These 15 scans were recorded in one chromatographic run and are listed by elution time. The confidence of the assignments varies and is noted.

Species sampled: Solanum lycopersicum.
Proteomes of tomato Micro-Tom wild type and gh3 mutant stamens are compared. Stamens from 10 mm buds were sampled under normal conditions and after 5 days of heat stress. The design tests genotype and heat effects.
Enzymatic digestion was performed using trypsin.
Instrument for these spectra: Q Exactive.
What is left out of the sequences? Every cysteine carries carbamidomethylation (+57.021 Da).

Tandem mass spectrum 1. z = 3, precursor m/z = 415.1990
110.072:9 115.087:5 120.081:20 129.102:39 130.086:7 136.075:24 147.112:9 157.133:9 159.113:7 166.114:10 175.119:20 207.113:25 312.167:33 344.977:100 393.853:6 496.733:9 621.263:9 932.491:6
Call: SFRDDYERR
Confidence in the match: 0.80
Other candidates: none in contention
Fragment annotation:
- y4++, 312.17
- a2, 207.11
- imm Y, 136.08
- imm F, 120.08
- y1, 175.12
- y2++, 166.11
- y7-NH3++, 496.73
- b5, 621.26

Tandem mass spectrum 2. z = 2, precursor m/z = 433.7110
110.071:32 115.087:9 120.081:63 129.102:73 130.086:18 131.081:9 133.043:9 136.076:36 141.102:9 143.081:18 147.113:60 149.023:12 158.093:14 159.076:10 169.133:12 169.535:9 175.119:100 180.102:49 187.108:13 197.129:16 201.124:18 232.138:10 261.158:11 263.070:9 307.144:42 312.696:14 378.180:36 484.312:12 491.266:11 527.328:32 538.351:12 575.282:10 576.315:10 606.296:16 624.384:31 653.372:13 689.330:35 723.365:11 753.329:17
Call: LM[+15.9949]DLACK
Confidence in the match: 0.98
Other candidates: none in contention
Backbone bonds with an ion: 6 of 6
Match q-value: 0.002
Residues whose order the peaks leave open: none
Fragment annotation:
- y1-H2O, 129.10
- y1, 147.11
- y2, 307.14
- y3, 378.18
- y6-CH4SO, 689.33
- y1-NH3, 130.09
- y6, 753.33
- y5, 606.30
- b2-CH4SO, 197.13
- y4, 491.27
- imm C(cam), 133.04

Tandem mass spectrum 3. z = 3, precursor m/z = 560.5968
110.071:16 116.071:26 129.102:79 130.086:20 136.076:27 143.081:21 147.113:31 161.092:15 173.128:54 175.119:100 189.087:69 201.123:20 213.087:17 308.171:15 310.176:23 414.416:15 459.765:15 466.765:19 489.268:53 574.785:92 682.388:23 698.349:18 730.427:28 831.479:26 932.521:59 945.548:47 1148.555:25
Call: VTSEDPDDGFKPTSGK
Confidence in the match: 0.90
Other candidates: none in contention
Backbone bonds with an ion: 4 of 15
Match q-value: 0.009
Residues whose order the peaks leave open: V1-T2, S3-D5, P6-K11, P12-G15
Fragment annotation:
- y11++, 574.79
- y1-H2O, 129.10
- a2, 173.13
- y5, 489.27
- y1, 147.11
- y11, 1148.56
- y1-NH3, 130.09
- b2, 201.12

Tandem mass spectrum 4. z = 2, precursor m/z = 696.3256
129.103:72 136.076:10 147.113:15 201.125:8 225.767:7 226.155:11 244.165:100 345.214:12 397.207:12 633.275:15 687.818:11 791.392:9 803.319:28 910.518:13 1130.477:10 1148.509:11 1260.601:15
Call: ENSGDSVNPFTPK
Confidence in the match: 0.90
Other candidates: none in contention
Backbone bonds with an ion: 4 of 12
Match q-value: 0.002
Residues whose order the peaks leave open: E1-N8, P9-F10
Fragment annotation:
- y2, 244.17
- y1-H2O, 129.10
- b8, 803.32
- y1, 147.11
- y3, 345.21
- y2-H2O, 226.16
- p-NH3++, 687.82
- b11-H2O, 1130.48

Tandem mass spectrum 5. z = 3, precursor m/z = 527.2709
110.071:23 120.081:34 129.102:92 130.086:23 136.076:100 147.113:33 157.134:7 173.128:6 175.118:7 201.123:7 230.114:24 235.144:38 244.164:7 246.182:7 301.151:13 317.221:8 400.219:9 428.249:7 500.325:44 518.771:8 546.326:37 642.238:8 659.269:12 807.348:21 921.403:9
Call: unidentified

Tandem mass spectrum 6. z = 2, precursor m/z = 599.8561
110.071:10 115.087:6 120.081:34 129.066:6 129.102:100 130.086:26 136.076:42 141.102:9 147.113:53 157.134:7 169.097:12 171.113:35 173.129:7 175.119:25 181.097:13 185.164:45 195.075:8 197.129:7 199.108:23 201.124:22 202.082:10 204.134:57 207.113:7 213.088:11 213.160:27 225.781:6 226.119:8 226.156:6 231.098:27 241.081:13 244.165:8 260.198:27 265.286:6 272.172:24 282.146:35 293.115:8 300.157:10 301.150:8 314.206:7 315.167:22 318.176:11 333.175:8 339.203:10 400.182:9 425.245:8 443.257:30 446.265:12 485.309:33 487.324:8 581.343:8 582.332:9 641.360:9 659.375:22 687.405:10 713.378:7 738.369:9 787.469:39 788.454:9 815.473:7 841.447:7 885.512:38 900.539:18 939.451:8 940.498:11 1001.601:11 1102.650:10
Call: no confident match

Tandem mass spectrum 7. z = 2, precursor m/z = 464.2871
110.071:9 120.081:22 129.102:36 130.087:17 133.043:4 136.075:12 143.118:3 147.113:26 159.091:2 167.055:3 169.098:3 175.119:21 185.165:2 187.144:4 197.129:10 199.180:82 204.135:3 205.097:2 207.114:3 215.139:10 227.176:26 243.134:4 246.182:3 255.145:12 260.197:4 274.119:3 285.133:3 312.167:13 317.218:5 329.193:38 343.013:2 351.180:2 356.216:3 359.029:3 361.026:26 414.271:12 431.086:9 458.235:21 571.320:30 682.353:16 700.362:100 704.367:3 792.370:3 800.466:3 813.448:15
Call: no peptide assigned
A peptide near this m/z would explain some peaks: LIEIEGPR [z=2] - y1 175.12, b2 227.18, y3 329.19, b3 356.22, y4 458.24, y5 571.32, y6 700.36, y7 813.45

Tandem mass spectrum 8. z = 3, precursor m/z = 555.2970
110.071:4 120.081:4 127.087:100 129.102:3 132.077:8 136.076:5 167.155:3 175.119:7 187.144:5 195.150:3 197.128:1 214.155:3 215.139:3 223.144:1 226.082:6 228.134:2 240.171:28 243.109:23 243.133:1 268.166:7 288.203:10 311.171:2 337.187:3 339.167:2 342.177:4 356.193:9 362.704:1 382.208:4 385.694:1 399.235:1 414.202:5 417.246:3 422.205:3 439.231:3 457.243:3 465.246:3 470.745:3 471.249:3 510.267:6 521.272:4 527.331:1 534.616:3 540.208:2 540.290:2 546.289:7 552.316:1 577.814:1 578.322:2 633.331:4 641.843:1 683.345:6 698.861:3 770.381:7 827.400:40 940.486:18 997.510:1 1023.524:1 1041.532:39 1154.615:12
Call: no confident match

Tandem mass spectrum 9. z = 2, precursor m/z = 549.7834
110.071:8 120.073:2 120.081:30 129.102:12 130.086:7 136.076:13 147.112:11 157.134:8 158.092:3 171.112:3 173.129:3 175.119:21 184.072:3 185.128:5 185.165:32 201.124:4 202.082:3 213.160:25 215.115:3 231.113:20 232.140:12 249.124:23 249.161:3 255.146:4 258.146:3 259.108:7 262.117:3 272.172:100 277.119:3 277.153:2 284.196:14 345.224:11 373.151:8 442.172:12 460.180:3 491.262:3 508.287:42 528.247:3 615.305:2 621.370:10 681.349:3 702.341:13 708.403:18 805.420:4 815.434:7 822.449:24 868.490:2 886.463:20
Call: no confident match

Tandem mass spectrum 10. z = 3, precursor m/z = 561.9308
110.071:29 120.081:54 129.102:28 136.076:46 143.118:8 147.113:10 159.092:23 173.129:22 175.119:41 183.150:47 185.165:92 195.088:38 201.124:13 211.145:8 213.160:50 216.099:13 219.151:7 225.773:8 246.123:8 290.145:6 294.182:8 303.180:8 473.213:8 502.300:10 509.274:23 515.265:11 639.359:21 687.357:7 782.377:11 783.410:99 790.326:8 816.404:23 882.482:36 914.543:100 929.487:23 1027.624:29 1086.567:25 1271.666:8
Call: GHSTEGYGLSWSQFK
Confidence in the match: 0.85
Other candidates: none in contention
Backbone bonds with an ion: 5 of 14
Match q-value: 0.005
Residues whose order the peaks leave open: G1-H2, S3-L9, S10-W11, S12-Q13
Fragment annotation:
- imm F, 120.08
- imm Y, 136.08
- b2, 195.09
- imm H, 110.07
- y1-H2O, 129.10
- imm W, 159.09
- y4, 509.27
- y6, 782.38
- y1, 147.11
- y2, 294.18

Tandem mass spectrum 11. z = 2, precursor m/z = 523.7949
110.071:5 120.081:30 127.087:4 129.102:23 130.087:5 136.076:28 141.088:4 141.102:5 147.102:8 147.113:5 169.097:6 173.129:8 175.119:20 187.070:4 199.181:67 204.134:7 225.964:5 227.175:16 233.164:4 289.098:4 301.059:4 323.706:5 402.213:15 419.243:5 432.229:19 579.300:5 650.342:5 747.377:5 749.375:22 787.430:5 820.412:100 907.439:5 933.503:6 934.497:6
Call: LIAGCIPFR
Confidence in the match: 0.90
Other candidates: none in contention
Backbone bonds with an ion: 5 of 8
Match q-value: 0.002
Residues whose order the peaks leave open: G4-I6, P7-F8
Fragment annotation:
- y7, 820.41
- a2, 199.18
- imm F, 120.08
- y6, 749.38
- y1, 175.12
- b2, 227.18
- y3-NH3, 402.21
- y8, 933.50
- y3, 419.24
- internal AGC, 289.10

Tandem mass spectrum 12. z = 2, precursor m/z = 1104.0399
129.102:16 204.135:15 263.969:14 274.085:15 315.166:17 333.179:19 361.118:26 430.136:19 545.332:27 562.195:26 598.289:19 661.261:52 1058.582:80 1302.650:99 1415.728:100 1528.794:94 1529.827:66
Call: unassigned

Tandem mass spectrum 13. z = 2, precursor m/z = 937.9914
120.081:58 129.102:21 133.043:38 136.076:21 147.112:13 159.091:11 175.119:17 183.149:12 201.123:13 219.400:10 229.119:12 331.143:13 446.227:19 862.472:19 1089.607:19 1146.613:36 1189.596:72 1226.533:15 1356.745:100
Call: AVCTSPIGGGILTDCLIK
Confidence in the match: 0.90
Other candidates: none in contention
Backbone bonds with an ion: 6 of 17
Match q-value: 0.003
Residues whose order the peaks leave open: A1-C3, T4-S5, P6-I7, G9-I11, L12-I17
Fragment annotation:
- y13, 1356.75
- imm C(cam), 133.04
- y11, 1146.61
- y1-H2O, 129.10
- y7, 862.47
- y10, 1089.61
- b3, 331.14
- y1, 147.11

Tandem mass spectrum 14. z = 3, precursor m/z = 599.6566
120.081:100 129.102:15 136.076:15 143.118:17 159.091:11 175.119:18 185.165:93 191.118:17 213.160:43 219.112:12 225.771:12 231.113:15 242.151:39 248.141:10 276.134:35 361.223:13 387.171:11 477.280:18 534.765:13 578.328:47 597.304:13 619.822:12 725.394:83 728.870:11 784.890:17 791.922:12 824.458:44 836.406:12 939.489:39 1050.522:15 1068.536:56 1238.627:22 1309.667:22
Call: not identified

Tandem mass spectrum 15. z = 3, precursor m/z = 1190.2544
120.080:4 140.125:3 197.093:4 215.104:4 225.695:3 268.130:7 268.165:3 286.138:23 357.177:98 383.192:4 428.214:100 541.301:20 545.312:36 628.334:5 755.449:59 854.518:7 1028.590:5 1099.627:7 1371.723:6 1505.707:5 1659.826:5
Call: none found